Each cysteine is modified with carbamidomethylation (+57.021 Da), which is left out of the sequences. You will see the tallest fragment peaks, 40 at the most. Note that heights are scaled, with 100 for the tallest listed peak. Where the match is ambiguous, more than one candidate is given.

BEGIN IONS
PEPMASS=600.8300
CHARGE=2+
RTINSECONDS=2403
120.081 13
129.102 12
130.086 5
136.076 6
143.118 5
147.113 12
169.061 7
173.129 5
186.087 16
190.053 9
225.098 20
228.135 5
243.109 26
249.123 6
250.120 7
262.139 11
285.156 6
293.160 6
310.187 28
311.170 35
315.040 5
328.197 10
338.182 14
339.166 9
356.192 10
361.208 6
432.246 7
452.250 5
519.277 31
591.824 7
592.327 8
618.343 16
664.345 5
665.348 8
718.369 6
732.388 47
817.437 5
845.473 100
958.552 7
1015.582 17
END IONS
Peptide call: ANGILNVSAVDK, 0.99
Elemental formula: C51H89N15O18
Theoretical neutral mass: 1199.6510 Da
Precursor mass error: -4.6 ppm
Explained intensity: 73%
Backbone bonds with an ion: 10 of 11
Protein match: Heat shock cognate 71 kDa protein (HSPA8, P11142)
Order not shown by the fragments: A1-N2
Fragment assignments: 129.102 (y1-H2O), 130.086 (y1-NH3), 147.113 (y1), 169.061 (b2-NH3), 186.087 (b2), 225.098 (b3-H2O), 228.135 (internal LN), 243.109 (b3), 262.139 (y2), 285.156 (internal NGI), 328.197 (a4), 338.182 (b4-H2O), 339.166 (b4-NH3), 356.192 (b4), 361.208 (y3), 432.246 (y4), 452.250 (b5-NH3), 519.277 (y5), 591.824 (prec-H2O 2+), 592.327 (prec-H2O 2+ 13C), 618.343 (y6), 732.388 (y7), 845.473 (y8), 958.552 (y9), 1015.582 (y10)

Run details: The sample material stems from Homo sapiens. Fragmentation method: HCD.